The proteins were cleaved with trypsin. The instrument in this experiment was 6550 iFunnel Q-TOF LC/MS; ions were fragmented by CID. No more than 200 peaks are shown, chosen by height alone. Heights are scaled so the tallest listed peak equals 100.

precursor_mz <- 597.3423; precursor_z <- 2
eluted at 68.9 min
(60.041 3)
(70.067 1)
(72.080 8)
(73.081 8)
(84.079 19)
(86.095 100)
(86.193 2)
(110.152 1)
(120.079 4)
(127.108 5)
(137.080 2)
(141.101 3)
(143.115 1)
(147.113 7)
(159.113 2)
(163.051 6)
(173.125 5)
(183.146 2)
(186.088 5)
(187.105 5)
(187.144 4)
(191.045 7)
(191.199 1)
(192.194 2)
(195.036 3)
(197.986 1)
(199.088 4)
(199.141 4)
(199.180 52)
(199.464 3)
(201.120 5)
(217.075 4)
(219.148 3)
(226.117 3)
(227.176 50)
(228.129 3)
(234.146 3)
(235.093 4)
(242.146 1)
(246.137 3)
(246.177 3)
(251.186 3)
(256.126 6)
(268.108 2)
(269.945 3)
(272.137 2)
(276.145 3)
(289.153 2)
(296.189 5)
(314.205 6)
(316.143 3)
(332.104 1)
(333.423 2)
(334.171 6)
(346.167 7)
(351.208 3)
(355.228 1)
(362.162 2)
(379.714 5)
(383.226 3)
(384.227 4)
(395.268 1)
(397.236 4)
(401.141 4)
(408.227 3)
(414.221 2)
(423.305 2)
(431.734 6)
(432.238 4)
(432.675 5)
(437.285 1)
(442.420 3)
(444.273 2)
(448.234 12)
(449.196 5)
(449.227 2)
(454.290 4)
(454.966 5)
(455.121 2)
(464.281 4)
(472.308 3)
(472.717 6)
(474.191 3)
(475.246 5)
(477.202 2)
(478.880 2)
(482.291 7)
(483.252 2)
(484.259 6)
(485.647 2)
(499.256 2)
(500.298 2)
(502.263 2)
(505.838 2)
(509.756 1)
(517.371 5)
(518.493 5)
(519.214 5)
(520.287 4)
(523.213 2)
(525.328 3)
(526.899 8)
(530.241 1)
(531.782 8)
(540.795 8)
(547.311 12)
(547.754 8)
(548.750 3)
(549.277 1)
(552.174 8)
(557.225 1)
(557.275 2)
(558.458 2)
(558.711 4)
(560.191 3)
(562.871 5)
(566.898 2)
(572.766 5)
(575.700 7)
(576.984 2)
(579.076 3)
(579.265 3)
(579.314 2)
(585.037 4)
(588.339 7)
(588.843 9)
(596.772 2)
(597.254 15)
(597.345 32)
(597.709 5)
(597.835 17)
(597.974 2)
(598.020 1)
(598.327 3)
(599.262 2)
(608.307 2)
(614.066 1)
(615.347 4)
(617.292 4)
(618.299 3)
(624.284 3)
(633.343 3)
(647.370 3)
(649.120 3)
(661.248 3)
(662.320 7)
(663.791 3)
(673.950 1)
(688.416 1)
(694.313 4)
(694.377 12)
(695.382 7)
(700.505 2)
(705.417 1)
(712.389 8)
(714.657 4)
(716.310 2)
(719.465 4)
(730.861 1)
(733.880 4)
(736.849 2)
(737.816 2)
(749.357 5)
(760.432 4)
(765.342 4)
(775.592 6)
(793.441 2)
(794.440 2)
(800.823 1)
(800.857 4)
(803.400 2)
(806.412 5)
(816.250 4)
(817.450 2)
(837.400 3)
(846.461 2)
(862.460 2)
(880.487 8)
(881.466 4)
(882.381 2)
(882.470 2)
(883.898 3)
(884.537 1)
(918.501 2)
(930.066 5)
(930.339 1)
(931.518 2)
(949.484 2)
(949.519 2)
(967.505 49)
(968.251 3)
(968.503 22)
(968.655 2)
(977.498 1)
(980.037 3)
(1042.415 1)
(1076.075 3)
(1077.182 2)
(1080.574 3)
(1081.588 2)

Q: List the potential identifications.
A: LLSSVFVDSVK - 0.99

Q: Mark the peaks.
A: [(72.08, "immonium V"), (84.08, "immonium K-NH3"), (86.10, "immonium L/I"), (120.08, "immonium F"), (147.11, "y1"), (199.18, "a2"), (227.18, "b2"), (246.18, "y2"), (314.21, "b3"), (383.23, "b4-H2O"), (431.73, "y8-H2O++"), (432.24, "y8-H2O++ 13C"), (448.23, "y4"), (472.31, "a5"), (475.25, "y9-H2O++"), (482.29, "b5-H2O"), (484.26, "y9++"), (500.30, "b5"), (540.80, "y10++"), (547.31, "y5"), (588.34, "p-H2O++"), (588.84, "p-H2O++ 13C"), (597.35, "p++"), (647.37, "b6"), (694.38, "y6"), (695.38, "y6 13C"), (793.44, "y7"), (794.44, "y7 13C"), (862.46, "y8-H2O"), (880.49, "y8"), (949.48, "y9-H2O"), (967.51, "y9"), (968.50, "y9 13C"), (1080.57, "y10")]

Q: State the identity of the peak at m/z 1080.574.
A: m/z 1080.574, ion y10, the last 10 residues (LSSVFVDSVK), charge 1+.

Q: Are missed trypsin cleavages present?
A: Zero missed sites.

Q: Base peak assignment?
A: The annotation at m/z 86.095 is immonium L/I, which stands for the immonium ion of leucine or isoleucine.